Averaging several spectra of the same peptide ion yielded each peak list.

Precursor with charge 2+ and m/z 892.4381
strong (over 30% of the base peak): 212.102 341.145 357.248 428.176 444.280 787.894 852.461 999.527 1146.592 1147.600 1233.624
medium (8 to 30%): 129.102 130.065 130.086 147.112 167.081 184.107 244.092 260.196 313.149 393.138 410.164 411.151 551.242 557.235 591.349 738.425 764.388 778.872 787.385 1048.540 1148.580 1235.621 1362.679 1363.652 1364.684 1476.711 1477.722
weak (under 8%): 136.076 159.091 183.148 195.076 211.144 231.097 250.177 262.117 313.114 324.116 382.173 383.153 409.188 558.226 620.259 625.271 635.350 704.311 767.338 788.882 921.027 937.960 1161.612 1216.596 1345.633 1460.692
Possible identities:
* Q(pyro)VPNESFFNFFSPLK (prob. 0.99)
Modifications: cyclisation to pyroglutamate on Q1
Formula: C87H118N18O23
Intensity explained: 74%
Backbone bonds with an ion: 12 of 14
From protein: Nucleosome assembly protein 1-like 4 (Nap1l4, Q78ZA7)
Position in protein: 283-297
Order taken from the database: Q1-V2, N9-F10
Fragment assignments: y1-H2O 129.102, y1-NH3 130.086, y1 147.112, internal PL-CO 183.148, internal PN-CO 184.107, internal PL 211.144, internal PN 212.102, internal NE 244.092, y2 260.196, internal FN 262.117, internal PNE 341.145, y3 357.248, internal SFF 382.173, internal FFN 409.188, internal PNES 428.176, y4 444.280, b5 551.242, y5 591.349, b6-H2O 620.259, b7-H2O 767.338, y13-NH3++ 778.872, y13++ 787.385, y13++ isotope 787.894, y7 852.461, y8 999.527, y9 1146.592, y9 isotope 1147.600, y10-NH3 1216.596, y10 1233.624, y11-NH3 1345.633, y11 1362.679, y12 1476.711, y12 isotope 1477.722

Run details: Sample species: Mus musculus. Fragmentation mode: HCD.